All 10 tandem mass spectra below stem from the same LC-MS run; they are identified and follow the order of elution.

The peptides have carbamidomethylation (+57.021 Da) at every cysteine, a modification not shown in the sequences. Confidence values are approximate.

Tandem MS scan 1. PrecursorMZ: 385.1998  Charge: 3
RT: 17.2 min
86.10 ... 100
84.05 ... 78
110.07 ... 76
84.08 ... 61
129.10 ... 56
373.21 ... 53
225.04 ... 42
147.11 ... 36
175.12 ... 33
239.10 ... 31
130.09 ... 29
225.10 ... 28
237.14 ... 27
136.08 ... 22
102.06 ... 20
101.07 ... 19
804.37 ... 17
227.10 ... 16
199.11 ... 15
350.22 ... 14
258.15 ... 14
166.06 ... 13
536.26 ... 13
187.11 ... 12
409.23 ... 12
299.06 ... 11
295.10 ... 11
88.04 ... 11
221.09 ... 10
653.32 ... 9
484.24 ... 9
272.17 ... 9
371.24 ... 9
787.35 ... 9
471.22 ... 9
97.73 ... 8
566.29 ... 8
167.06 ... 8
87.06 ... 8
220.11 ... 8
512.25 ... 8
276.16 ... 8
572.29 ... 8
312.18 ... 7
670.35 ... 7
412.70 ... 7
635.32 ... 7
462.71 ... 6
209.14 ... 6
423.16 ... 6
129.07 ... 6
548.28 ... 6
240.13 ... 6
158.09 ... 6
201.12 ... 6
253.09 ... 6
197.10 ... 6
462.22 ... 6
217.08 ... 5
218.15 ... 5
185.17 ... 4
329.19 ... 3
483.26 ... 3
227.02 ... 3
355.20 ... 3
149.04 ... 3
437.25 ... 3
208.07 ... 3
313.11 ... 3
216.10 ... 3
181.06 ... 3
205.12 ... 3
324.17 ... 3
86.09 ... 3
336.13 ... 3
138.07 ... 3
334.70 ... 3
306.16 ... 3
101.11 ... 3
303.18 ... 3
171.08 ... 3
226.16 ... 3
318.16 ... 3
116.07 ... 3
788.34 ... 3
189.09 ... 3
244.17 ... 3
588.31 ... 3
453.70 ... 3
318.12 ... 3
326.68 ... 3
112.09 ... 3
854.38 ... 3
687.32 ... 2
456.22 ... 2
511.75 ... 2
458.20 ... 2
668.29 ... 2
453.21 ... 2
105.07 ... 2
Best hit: IVHSESQPEK
Probability: 99%
PTMs: none
Neutral mass: 1152.578 Da
Identified fragments: 86.10 = imm. L/I, 84.05 = imm. E-H2O, 110.07 = imm. H, 84.08 = imm. K-NH3, 129.10 = y1-H2O+, 373.21 = y3+, 147.11 = y1+, 130.09 = y1-NH3+, 102.06 = imm. E, 101.07 = imm. Q, 804.37 = y7+, 350.22 = b3+, 258.15 = y2-H2O+, 187.11 = y3++, 653.32 = b6+, 484.24 = y4-NH3+, 787.35 = y7-NH3+, 471.22 = y8++, 566.29 = b5+, 512.25 = y9-NH3++, 276.16 = y2+, 635.32 = b6-H2O+, 462.71 = y8-NH3++, 548.28 = b5-H2O+, 462.22 = y8-H2O++, 185.17 = a2+, 483.26 = y4-H2O+, 355.20 = y3-H2O+, 437.25 = b4+, 324.17 = internal VHS, 306.16 = internal VHS-H2O, 101.11 = imm. K, 318.16 = b6-H2O++, 588.31 = y5+, 511.75 = y9-H2O++

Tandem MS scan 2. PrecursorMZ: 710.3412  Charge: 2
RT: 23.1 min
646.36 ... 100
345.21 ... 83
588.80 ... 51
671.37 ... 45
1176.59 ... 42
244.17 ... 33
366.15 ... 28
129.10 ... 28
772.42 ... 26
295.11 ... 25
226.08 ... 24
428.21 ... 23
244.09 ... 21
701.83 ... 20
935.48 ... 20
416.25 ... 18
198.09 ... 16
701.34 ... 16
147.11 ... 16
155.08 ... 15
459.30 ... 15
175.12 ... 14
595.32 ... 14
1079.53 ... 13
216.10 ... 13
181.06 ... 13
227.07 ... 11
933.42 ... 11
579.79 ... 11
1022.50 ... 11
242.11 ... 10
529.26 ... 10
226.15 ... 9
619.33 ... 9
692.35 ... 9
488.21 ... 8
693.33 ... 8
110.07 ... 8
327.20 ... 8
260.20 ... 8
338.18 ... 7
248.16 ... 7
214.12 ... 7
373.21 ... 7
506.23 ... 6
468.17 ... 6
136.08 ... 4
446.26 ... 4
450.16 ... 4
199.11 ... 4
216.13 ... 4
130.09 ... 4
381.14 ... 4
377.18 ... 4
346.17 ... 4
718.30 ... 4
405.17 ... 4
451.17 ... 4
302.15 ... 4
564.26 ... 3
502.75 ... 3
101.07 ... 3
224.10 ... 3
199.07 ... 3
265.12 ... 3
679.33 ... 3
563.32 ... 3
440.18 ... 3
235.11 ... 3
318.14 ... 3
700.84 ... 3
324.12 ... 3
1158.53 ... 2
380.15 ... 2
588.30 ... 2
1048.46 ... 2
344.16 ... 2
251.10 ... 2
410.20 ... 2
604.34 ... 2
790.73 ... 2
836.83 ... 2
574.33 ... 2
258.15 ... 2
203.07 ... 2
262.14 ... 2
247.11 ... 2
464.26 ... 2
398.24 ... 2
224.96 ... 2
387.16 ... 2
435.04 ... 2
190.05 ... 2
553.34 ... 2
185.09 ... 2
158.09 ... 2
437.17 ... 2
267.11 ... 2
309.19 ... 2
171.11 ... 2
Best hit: QDPGSYTPDSKPK
Probability: 99%
PTMs: none
Neutral mass: 1418.668 Da
Identified fragments: 588.80 = y11++, 671.37 = y6+, 1176.59 = y11+, 244.17 = y2+, 129.10 = y1-H2O+, 772.42 = y7+, 226.08 = b2-H2O+, 428.21 = internal PDSK, 244.09 = b2+, 701.83 = precursor-NH3++, 935.48 = y8+, 701.34 = precursor-H2O++, 147.11 = y1+, 459.30 = y4+, 1079.53 = y10+, 216.10 = a2+, 227.07 = b2-NH3+, 579.79 = y11-H2O++, 242.11 = internal PGS, 226.15 = y2-H2O+, 506.23 = internal PGSYT, 468.17 = b5-NH3+, 136.08 = imm. Y, 130.09 = y1-NH3+, 381.14 = b4-NH3+, 405.17 = internal PGSY, 502.75 = y9-H2O++, 101.07 = a1+, 224.10 = internal PGS-H2O, 324.12 = b3-NH3+

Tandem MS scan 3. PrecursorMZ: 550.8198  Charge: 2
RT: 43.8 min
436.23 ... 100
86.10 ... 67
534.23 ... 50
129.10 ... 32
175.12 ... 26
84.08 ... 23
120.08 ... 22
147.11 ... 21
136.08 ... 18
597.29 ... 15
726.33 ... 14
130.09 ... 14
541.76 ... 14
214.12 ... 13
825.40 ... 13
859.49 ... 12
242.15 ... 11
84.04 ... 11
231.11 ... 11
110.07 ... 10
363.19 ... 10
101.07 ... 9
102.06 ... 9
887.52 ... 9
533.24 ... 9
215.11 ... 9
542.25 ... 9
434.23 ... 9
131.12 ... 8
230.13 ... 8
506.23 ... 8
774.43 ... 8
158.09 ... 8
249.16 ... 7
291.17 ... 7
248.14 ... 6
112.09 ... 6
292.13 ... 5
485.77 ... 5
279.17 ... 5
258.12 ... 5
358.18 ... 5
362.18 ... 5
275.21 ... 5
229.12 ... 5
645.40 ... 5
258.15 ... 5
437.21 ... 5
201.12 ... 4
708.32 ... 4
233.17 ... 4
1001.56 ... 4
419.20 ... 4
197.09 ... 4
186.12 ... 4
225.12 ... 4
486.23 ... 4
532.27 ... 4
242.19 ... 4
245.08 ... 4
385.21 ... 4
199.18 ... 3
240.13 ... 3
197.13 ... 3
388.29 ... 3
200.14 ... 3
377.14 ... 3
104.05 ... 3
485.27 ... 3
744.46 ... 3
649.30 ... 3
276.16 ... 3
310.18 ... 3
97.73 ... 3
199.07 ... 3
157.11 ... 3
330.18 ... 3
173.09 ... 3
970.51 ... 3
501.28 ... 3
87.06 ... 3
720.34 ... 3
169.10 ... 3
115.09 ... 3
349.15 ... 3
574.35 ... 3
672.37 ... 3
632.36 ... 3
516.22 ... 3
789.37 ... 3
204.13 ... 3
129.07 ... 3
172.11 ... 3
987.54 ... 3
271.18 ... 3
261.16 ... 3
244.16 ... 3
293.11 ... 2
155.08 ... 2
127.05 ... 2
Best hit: VNLEEQLKK
Probability: 99%
PTMs: none
Neutral mass: 1099.625 Da
Identified fragments: 86.10 = imm. L/I, 129.10 = y1-H2O+, 84.08 = imm. K-NH3, 147.11 = y1+, 130.09 = y1-NH3+, 214.12 = b2+, 84.04 = imm. E-H2O, 101.07 = imm. Q, 102.06 = imm. E, 887.52 = y7+, 774.43 = y6+, 275.21 = y2+, 645.40 = y5+, 1001.56 = y8+, 197.09 = b2-NH3+, 186.12 = a2+, 388.29 = y3+, 310.18 = b3-NH3+, 501.28 = y8++, 87.06 = imm. N
Probably co-isolated: QFVEYASEK [z=2] - 276.16 = y2+, 363.19 = y3+, 434.23 = y4+, 597.29 = y5+, 726.33 = y6+, 825.40 = y7+

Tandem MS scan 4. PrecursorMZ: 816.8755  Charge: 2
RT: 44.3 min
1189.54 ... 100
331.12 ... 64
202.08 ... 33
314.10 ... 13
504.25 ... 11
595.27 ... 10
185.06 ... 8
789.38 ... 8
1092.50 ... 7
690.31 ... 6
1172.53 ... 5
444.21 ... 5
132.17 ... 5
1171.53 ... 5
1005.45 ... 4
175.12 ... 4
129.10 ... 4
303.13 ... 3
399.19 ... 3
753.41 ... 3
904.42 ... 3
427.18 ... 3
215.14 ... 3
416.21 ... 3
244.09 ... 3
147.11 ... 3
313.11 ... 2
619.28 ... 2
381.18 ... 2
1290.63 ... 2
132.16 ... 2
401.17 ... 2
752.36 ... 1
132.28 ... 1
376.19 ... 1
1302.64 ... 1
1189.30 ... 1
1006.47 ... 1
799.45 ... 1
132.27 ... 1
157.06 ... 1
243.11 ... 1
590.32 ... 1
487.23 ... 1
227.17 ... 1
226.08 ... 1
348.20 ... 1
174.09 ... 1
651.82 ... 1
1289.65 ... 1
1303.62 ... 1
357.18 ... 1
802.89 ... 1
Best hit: SNEIPSTDVADQSNR
Probability: 99%
PTMs: none
Neutral mass: 1631.736 Da
Identified fragments: 1189.54 = y11+, 331.12 = b3+, 202.08 = b2+, 314.10 = b3-NH3+, 504.25 = y4+, 595.27 = y11++, 185.06 = b2-NH3+, 789.38 = y7+, 1092.50 = y10+, 690.31 = y6+, 1172.53 = y11-NH3+, 444.21 = b4+, 1171.53 = y11-H2O+, 1005.45 = y9+, 175.12 = y1+, 303.13 = a3+, 904.42 = y8+, 427.18 = b4-NH3+, 416.21 = a4+, 244.09 = internal NE, 313.11 = b3-H2O+, 619.28 = y5+, 401.17 = internal PSTD, 376.19 = y3+, 1302.64 = y12+, 487.23 = y4-NH3+, 226.08 = internal NE-H2O, 174.09 = a2+, 651.82 = y12++, 357.18 = internal NEI

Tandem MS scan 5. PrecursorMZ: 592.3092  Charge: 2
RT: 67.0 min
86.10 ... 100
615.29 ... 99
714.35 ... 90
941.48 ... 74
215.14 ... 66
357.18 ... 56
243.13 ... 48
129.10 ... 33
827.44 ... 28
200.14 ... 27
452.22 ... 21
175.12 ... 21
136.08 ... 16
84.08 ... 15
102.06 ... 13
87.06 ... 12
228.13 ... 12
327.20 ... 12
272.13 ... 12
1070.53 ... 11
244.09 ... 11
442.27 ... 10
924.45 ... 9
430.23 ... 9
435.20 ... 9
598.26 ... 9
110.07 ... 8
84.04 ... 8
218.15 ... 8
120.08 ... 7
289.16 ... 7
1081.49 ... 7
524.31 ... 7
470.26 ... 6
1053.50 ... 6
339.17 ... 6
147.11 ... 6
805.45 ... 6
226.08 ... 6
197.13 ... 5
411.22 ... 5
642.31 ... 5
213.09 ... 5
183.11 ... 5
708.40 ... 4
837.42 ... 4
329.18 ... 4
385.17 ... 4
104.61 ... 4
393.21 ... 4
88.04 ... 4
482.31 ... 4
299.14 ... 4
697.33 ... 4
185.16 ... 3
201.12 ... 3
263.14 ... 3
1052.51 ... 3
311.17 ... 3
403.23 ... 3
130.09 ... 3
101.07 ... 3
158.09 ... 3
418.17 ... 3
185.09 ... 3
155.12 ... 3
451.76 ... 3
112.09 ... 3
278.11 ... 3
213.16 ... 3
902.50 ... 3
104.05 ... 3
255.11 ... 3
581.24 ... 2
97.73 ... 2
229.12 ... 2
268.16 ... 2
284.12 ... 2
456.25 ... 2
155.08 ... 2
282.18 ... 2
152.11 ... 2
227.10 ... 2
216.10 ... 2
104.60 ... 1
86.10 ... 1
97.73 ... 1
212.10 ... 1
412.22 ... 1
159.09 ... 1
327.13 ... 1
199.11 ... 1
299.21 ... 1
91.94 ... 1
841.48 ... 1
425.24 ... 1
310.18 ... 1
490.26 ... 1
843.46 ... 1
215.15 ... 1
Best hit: LENLVYYNR
Probability: 99%
PTMs: none
Neutral mass: 1182.604 Da
Identified fragments: 86.10 = imm. L/I, 615.29 = y4+, 714.35 = y5+, 941.48 = y7+, 215.14 = a2+, 357.18 = b3+, 243.13 = b2+, 827.44 = y6+, 200.14 = internal NL-CO, 452.22 = y3+, 175.12 = y1+, 136.08 = imm. Y, 102.06 = imm. E, 87.06 = imm. N, 228.13 = internal NL, 327.20 = internal NLV, 272.13 = y2-NH3+, 1070.53 = y8+, 244.09 = internal EN, 442.27 = a4+, 924.45 = y7-NH3+, 435.20 = y3-NH3+, 598.26 = y4-NH3+, 84.04 = imm. E-H2O, 289.16 = y2+, 470.26 = b4+, 1053.50 = y8-NH3+, 339.17 = b3-H2O+, 226.08 = internal EN-H2O, 329.18 = a3+, 299.14 = internal YY-CO, 697.33 = y5-NH3+, 185.16 = internal LV-CO, 263.14 = internal VY, 1052.51 = y8-H2O+, 158.09 = y1-NH3+, 112.09 = imm. R-NH3, 278.11 = internal YN, 213.16 = internal LV, 456.25 = internal ENLV, 216.10 = internal EN-CO, 327.13 = internal YY, 490.26 = internal NLVY

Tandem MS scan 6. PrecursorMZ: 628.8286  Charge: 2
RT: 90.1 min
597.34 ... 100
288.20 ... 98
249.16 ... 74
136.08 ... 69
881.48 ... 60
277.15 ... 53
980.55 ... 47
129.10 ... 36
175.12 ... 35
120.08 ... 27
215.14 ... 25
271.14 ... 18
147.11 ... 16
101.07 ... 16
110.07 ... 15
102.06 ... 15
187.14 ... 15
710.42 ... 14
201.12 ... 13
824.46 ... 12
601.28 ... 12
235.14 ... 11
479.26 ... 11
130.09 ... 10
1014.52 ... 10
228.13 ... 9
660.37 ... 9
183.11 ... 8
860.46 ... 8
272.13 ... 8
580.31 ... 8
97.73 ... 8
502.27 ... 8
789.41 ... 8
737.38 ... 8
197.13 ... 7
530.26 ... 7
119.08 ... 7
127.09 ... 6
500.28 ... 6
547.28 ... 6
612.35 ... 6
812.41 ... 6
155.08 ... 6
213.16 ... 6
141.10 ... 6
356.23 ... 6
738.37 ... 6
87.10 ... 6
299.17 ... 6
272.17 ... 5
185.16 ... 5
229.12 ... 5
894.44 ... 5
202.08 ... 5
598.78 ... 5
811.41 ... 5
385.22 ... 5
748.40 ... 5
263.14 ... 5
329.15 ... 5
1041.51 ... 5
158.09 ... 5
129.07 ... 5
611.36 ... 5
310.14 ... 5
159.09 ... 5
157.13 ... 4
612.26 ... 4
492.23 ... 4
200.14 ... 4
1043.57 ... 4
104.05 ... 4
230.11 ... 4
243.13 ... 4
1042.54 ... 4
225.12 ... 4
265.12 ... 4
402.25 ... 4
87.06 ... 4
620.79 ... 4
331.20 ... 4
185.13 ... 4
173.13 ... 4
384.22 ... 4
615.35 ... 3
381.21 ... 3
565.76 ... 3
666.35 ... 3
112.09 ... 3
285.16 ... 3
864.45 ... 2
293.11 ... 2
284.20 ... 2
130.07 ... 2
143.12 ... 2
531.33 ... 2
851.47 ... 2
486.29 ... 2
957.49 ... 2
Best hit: EIGPAEEWVVK
Probability: 90%
PTMs: none
Neutral mass: 1255.643 Da
Identified fragments: 129.10 = y1-H2O+, 215.14 = a2+, 147.11 = y1+, 102.06 = a1+, 479.26 = y8++, 130.09 = y1-NH3+, 1014.52 = y9+, 660.37 = y5+, 860.46 = y7+, 789.41 = y6+, 159.09 = imm. W, 243.13 = b2+, 225.12 = b2-H2O+, 531.33 = y4+, 957.49 = y8+
Probably co-isolated: IYVGNLPPDIR [z=2] - 175.12 = y1+, 277.15 = b2+, 288.20 = y2+, 500.28 = y4+, 547.28 = b5+, 597.34 = y5+, 710.42 = y6+, 824.46 = y7+, 881.48 = y8+, 980.55 = y9+

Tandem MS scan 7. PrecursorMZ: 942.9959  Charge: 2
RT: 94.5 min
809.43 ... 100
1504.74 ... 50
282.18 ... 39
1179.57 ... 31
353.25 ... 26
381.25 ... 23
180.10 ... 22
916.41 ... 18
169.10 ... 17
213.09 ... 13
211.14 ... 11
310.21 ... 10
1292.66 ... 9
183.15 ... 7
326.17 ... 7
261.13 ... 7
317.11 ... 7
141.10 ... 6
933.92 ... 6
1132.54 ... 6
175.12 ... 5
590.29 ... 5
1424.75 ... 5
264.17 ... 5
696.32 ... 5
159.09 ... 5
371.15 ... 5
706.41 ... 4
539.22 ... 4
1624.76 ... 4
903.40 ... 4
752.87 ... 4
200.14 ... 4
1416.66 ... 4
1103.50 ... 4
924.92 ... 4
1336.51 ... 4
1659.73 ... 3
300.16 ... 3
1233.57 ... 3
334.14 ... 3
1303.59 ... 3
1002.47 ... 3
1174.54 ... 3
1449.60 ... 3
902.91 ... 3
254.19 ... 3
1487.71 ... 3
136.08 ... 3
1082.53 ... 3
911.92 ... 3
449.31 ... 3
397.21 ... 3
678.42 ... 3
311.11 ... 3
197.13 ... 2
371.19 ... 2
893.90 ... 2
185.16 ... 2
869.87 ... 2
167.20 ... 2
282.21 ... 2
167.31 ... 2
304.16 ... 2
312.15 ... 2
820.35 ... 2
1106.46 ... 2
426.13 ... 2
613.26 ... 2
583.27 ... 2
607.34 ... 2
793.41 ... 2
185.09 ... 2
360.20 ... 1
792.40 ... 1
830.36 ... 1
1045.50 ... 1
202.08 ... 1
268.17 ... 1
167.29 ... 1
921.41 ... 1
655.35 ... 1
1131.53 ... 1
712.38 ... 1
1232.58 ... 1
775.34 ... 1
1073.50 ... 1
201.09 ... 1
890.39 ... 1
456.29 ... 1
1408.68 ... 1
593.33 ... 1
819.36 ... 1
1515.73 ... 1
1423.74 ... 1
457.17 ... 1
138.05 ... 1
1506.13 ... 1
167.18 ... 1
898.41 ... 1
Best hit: APLVPDIPSADPGPGPAASR
Probability: 99%
PTMs: none
Neutral mass: 1883.977 Da
Identified fragments: 809.43 = y9+, 1504.74 = y16+, 282.18 = b3+, 1179.57 = y13+, 353.25 = a4+, 381.25 = b4+, 169.10 = b2+, 213.09 = internal PD, 211.14 = internal PL, 310.21 = internal PLV, 1292.66 = y14+, 183.15 = internal PL-CO, 326.17 = internal PDI, 141.10 = a2+, 175.12 = y1+, 590.29 = y13++, 264.17 = b3-H2O+, 706.41 = b7+, 752.87 = y16++, 254.19 = a3+, 1487.71 = y16-NH3+, 1082.53 = y12+, 678.42 = a7+, 197.13 = internal VP, 312.15 = internal VPD, 793.41 = y17-H2O++, 185.09 = internal PS, 792.40 = y9-NH3+, 655.35 = y7+, 712.38 = y8+, 593.33 = b6+

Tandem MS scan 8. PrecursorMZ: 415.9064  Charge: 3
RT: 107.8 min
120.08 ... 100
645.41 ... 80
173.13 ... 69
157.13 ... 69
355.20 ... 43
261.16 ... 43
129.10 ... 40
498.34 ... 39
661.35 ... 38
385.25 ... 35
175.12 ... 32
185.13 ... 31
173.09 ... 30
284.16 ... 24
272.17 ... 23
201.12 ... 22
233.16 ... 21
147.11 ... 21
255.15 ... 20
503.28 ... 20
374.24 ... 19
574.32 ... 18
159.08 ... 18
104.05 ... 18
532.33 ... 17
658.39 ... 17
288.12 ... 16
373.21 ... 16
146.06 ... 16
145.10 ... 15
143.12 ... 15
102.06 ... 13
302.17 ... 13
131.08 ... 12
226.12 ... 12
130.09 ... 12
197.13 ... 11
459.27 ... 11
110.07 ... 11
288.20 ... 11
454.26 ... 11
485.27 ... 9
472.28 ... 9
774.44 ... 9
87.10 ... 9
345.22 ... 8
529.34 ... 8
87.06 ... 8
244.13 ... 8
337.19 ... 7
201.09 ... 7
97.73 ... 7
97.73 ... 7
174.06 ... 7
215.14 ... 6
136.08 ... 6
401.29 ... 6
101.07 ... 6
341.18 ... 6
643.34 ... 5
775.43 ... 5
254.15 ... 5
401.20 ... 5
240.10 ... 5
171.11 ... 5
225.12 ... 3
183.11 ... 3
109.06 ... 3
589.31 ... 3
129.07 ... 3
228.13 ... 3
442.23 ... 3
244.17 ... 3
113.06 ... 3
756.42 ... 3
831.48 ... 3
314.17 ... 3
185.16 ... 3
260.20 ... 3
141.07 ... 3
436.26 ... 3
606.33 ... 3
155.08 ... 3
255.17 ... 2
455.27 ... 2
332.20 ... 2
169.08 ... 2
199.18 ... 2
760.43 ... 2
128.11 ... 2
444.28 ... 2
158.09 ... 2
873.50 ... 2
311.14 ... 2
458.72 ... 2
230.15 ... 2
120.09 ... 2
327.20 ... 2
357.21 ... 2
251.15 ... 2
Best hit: SLTAVLSAELNK
Probability: 99%
PTMs: none
Neutral mass: 1244.697 Da
Identified fragments: 173.13 = a2+, 355.20 = b4-H2O+, 261.16 = y2+, 129.10 = y1-H2O+, 661.35 = y6+, 284.16 = b3-H2O+, 201.12 = b2+, 147.11 = y1+, 503.28 = y4+, 374.24 = y3+, 574.32 = y5+, 288.12 = internal SAE, 373.21 = b4+, 102.06 = imm. E, 302.17 = b3+, 131.08 = y2++, 130.09 = y1-NH3+, 454.26 = b5-H2O+, 485.27 = y4-H2O+, 472.28 = b5+, 774.44 = y7+, 87.06 = imm. N, 244.13 = y2-NH3+, 643.34 = y6-H2O+, 401.20 = internal LSAE, 183.11 = b2-H2O+, 756.42 = y7-H2O+, 314.17 = internal AEL, 444.28 = a5+, 873.50 = y8+, 357.21 = y3-NH3+

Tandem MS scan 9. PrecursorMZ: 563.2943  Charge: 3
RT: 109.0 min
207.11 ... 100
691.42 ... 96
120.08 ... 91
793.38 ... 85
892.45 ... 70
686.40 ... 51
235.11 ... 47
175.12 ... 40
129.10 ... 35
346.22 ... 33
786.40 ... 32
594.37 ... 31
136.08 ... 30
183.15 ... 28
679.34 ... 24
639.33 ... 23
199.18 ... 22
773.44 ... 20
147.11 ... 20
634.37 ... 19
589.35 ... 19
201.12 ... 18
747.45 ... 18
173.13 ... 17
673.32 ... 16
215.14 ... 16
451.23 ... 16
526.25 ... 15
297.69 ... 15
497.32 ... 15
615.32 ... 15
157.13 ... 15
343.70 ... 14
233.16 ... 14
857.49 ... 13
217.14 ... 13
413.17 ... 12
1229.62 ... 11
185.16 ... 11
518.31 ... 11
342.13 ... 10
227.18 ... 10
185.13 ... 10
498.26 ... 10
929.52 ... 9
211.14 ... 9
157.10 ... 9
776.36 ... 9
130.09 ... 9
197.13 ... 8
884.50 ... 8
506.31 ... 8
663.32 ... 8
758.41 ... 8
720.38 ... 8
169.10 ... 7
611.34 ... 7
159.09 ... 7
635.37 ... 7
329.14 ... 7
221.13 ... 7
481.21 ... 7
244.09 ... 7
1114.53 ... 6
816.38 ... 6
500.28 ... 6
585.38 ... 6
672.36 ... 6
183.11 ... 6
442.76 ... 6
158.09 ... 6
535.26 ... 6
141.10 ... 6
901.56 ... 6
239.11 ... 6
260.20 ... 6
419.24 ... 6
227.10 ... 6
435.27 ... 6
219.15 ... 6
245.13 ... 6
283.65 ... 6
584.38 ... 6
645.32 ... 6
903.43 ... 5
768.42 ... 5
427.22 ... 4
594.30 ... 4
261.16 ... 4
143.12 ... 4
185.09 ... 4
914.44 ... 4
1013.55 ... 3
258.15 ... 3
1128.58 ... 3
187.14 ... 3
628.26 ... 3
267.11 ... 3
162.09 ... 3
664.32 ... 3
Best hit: TDQDSVIGVSPAVMIR
Probability: 90%
PTMs: none
Neutral mass: 1686.861 Da
Identified fragments: 686.40 = y6+, 175.12 = y1+, 773.44 = y7+, 589.35 = y5+, 343.70 = y6++, 518.31 = y4+, 929.52 = y9+, 816.38 = b8+, 672.36 = y13++, 158.09 = y1-NH3+, 419.24 = y3+, 628.26 = b6-H2O+
Probably co-isolated: NQHTLSQPLTDEHLQALFR [z=4] - 435.27 = y3+, 481.21 = b4+, 506.31 = y4+, 594.30 = b5+, 634.37 = y5+, 747.45 = y6+, 1013.55 = y8+, 1128.58 = y9+, 1229.62 = y10+

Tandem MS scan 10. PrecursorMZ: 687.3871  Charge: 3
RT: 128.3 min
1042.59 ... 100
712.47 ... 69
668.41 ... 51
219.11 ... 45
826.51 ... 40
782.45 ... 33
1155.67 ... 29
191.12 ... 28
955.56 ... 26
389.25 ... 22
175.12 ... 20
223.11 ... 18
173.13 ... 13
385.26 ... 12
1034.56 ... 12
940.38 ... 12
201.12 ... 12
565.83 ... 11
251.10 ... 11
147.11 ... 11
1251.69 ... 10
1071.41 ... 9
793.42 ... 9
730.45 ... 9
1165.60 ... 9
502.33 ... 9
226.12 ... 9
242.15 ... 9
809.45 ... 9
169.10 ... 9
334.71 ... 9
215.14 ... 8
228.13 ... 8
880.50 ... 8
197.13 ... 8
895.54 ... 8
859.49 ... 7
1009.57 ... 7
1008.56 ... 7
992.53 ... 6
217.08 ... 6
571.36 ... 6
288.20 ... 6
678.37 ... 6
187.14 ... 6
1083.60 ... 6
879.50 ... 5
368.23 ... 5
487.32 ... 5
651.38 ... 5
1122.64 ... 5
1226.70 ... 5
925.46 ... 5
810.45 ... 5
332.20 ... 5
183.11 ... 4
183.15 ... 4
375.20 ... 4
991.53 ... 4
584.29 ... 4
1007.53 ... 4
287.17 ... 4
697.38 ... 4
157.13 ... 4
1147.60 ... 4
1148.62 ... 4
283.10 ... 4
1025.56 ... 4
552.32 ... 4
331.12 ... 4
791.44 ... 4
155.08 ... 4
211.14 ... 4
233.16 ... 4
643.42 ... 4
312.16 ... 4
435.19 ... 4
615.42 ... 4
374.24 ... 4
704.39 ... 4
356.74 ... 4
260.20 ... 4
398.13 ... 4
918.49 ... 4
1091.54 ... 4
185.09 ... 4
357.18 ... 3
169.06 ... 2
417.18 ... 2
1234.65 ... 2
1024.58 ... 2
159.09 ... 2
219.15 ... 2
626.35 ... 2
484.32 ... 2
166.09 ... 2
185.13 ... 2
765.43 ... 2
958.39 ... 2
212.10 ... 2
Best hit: GAAGSGPVVLPAGMINPSVPIR
Probability: 90%
PTMs: none
Neutral mass: 2059.139 Da
Identified fragments: 668.41 = y6+, 782.45 = y7+, 175.12 = y1+, 385.26 = y3+, 1034.56 = b13+, 1251.69 = y12+, 1165.60 = b14+, 226.12 = internal PAG, 809.45 = b10+, 334.71 = y6++, 895.54 = y8+, 1009.57 = y9-H2O+ iso1, 1008.56 = y9-H2O+, 571.36 = y5+, 288.20 = y2+, 1083.60 = y10+, 368.23 = y3-NH3+, 651.38 = y6-NH3+, 584.29 = internal PAGMIN, 1147.60 = b14-H2O+, 791.44 = b10-H2O+, 626.35 = y12++, 484.32 = y4+, 765.43 = y7-NH3+

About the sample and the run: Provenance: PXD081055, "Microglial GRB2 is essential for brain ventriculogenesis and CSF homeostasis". Organism of origin: Mus musculus. Conditions of this sample: material: whole brain; genotype: wild type (Grb2 fl/fl control). Proteins were subjected to digestion with trypsin. MS2 spectra: HCD, acquired on Q Exactive Plus.